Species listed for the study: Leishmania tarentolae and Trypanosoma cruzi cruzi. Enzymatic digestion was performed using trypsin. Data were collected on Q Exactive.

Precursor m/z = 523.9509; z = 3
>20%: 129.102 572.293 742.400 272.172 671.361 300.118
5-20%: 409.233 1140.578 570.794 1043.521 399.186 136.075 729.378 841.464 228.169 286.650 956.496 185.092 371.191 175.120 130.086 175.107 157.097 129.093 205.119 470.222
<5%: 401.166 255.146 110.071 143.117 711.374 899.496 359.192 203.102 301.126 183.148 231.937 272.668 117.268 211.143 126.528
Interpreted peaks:
mz,ion
110.071,H immonium
136.075,Y immonium
157.097,int PS-28
175.107,int TT-28
175.120,y1
185.092,int PS
203.102,int TT
205.119,y3^2+
211.143,b2-17
228.169,b2
255.146,y2-17
272.172,y2
286.650,y4^2+
300.118,int PSD
399.186,int PSDV
401.166,int TPSD
409.233,y3
470.222,int PSDVA
570.794,y10^2+
572.293,y4
671.361,y5
711.374,b7-18
729.378,b7
742.400,y6
841.464,y7
956.496,y8
1043.521,y9
1140.578,y10
Match: VKTTPSDVAVYHPR
Confidence: 95%
Cleavages seen: 11 of 13; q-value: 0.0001; Protein match: Uncharacterized protein (C3747_211g30, A0A2V2VUA8); Location: 166-179; Residues whose order the peaks leave open: V1-K2